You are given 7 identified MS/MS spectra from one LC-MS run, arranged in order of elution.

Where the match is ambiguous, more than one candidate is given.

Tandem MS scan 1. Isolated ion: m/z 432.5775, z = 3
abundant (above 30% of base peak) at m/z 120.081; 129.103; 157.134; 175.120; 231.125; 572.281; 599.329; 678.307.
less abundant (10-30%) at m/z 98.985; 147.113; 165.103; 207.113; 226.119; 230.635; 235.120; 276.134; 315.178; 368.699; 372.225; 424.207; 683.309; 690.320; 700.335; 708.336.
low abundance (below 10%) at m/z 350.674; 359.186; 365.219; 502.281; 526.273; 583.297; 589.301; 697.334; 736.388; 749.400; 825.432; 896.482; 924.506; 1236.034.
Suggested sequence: RSAPGGGNKVPQK (90%)
Precursor error: +0.1 ppm
Species: Mus musculus
Marked peaks: y1-H2O = 129.103; y1 = 147.113; b3 = 315.178; y3 = 372.225; b11-H2O++ = 502.281; b6 = 526.273; b7 = 583.297; b8 = 697.334; b9 = 825.432; b10 = 924.506

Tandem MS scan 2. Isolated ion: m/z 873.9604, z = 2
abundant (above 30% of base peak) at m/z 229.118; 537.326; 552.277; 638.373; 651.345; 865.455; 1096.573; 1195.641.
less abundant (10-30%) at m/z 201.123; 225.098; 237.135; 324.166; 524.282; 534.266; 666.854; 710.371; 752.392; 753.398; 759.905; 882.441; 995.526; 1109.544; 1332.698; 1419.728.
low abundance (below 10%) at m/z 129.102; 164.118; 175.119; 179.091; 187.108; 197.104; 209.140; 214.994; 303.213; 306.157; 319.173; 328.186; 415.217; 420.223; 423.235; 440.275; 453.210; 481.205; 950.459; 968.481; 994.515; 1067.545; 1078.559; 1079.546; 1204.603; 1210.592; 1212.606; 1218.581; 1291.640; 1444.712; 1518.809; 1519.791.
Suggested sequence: VEVSHVTLEDTPHRK (99%)
Precursor error: +0.1 ppm
Species: Mus musculus
Marked peaks: y1-H2O = 129.102; internal VS = 187.108; internal SH-CO = 197.104; a2 = 201.123; internal HV-CO = 209.140; internal SH = 225.098; b2 = 229.118; internal HV = 237.135; y2 = 303.213; internal VSH-H2O = 306.157; internal VSH = 324.166; b3 = 328.186; b4 = 415.217; internal VSHV = 423.235; y3 = 440.275; internal EVSH = 453.210; a5 = 524.282; b5-H2O = 534.266; y4 = 537.326; b5 = 552.277; y5 = 638.373; b6 = 651.345; y11++ = 666.854; y12++ = 710.371; b7 = 752.392; y6 = 753.398; y13++ = 759.905; y7 = 882.441; b9 = 994.515; y8 = 995.526; y9-H2O = 1078.559; y9-NH3 = 1079.546; y9 = 1096.573; b10 = 1109.544; y10 = 1195.641; b11 = 1210.592; y11 = 1332.698; y12 = 1419.728; b13 = 1444.712; y13 = 1518.809

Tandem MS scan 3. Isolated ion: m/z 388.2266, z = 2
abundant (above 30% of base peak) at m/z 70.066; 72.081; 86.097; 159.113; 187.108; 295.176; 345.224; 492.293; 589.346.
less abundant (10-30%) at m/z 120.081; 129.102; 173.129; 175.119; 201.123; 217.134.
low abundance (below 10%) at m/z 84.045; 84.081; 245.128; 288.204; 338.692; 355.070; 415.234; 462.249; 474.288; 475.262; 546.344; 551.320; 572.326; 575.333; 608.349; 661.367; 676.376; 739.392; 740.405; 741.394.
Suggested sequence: VSPFGLR (99%)
Precursor error: -0.2 ppm
Species: Mus musculus
Marked peaks: P immonium = 70.066; V immonium = 72.081; L/I immonium = 86.097; F immonium = 120.081; a2 = 159.113; y1 = 175.119; b2 = 187.108; internal PF-CO = 217.134; internal PF = 245.128; y2 = 288.204; y5++ = 295.176; y6++ = 338.692; y3 = 345.224; internal PFGL = 415.234; y4-NH3 = 475.262; y4 = 492.293; y5 = 589.346; y6 = 676.376

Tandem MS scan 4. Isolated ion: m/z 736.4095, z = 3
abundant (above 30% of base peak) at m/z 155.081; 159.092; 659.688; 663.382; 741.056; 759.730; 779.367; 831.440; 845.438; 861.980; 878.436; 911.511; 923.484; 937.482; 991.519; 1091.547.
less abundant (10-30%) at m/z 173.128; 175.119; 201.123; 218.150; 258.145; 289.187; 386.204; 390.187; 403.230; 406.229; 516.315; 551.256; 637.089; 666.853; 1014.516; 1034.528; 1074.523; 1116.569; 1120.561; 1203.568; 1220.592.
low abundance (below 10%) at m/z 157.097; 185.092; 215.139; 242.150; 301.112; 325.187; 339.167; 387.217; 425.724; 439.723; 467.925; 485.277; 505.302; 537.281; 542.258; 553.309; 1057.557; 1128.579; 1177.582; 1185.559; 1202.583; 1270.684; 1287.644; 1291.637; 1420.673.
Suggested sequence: SGLQVEDLNRLNIIHVTGTK (90%)
Precursor error: -0.1 ppm
Species: Mus musculus
Marked peaks: b3 = 258.145; b4 = 386.204; y4 = 406.229; b5 = 485.277; y5 = 505.302; y15++ = 861.980; y16++ = 911.511

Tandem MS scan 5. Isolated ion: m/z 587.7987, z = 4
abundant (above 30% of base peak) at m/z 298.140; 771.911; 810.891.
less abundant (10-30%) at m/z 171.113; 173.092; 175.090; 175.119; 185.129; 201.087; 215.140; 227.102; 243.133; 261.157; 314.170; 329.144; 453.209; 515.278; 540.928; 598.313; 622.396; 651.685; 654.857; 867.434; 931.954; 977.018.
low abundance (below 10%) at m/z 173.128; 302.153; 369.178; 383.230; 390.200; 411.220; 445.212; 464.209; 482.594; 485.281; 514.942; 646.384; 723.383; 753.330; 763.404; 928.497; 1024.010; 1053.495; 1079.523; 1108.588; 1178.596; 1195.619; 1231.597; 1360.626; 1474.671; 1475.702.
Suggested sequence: GLMALELPQRWGKDSEFEGGK (90%)
Precursor error: +1.1 ppm
Marked peaks: b2 = 171.113; y3 = 261.157; b3 = 302.153; internal ALE = 314.170; y4 = 390.200; internal MALE = 445.212; y14+++ = 540.928; y7 = 753.330; y14++ = 810.891; y15++ = 867.434; y16++ = 931.954; y18++ = 1024.010; y10 = 1053.495

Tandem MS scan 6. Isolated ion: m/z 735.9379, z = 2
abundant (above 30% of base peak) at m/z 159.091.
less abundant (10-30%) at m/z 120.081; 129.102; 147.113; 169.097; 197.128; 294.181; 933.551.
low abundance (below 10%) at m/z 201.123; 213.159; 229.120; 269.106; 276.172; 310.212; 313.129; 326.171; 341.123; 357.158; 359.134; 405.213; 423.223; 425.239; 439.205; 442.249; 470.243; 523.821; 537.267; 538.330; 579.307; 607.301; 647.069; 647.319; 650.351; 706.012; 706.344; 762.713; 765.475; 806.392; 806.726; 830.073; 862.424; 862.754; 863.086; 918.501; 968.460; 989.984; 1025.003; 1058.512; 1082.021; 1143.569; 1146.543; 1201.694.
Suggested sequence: VEPVIPAPSPVIPR (90%)
Precursor error: +0.4 ppm
Species: Mus musculus
Marked peaks: a2 = 201.123; b2 = 229.120; b3 = 326.171; b4 = 425.239; y10++ = 523.821; y9 = 933.551
Likely also present: DGWPAMGIHGDKSQQERDWVLNEFK [z=4] - y1 = 147.113; y2 = 294.181; b3 = 359.134; y3 = 423.223; y4 = 537.267; y5 = 650.351

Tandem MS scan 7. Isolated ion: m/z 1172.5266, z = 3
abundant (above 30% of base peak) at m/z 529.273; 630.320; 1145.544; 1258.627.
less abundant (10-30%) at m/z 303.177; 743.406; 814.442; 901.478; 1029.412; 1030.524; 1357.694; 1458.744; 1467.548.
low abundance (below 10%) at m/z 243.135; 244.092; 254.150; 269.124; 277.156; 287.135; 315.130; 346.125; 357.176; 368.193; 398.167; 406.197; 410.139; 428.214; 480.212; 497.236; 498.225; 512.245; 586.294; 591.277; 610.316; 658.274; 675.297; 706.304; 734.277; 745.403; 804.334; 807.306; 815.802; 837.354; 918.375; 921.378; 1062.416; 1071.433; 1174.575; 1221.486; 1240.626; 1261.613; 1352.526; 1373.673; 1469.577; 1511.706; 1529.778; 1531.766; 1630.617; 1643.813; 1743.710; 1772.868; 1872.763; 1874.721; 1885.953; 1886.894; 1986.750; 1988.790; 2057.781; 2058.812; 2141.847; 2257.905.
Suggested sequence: SEESNKENSSEMDYLENATVIDESALTPEQR (99%)
Precursor error: +1.4 ppm
Species: Mus musculus
Marked peaks: internal LE = 243.135; internal EN = 244.092; internal NAT-H2O = 269.124; internal YL = 277.156; internal NAT = 287.135; y2 = 303.177; internal ENA = 315.130; b3 = 346.125; internal LEN = 357.176; internal YLE = 406.197; internal MDY = 410.139; internal LENA = 428.214; y4-NH3 = 512.245; y4 = 529.273; y5 = 630.320; b6-NH3 = 658.274; b6 = 675.297; b13++ = 734.277; y6 = 743.406; b7 = 804.334; b14-NH3++ = 807.306; y7 = 814.442; y8 = 901.478; b8 = 918.375; b18++ = 1029.412; y9 = 1030.524; b19-NH3++ = 1071.433; y10 = 1145.544; b11 = 1221.486; y11-H2O = 1240.626; y11 = 1258.627; b12 = 1352.526; y12 = 1357.694; y13 = 1458.744; b13 = 1467.548; y14 = 1529.778; b14 = 1630.617; y15 = 1643.813; b15 = 1743.710; y16 = 1772.868; y17 = 1885.953; b19-NH3 = 2141.847

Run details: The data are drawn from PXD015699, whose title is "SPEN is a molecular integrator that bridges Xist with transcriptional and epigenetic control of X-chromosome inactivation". Species sampled: Mus musculus. Conditions of this sample: material: nuclear extract; extract: GFP-trap immunoprecipitate. Enzyme used for proteolysis: trypsin. For these measurements the instrument was Q Exactive HF-X and fragmentation was done by HCD.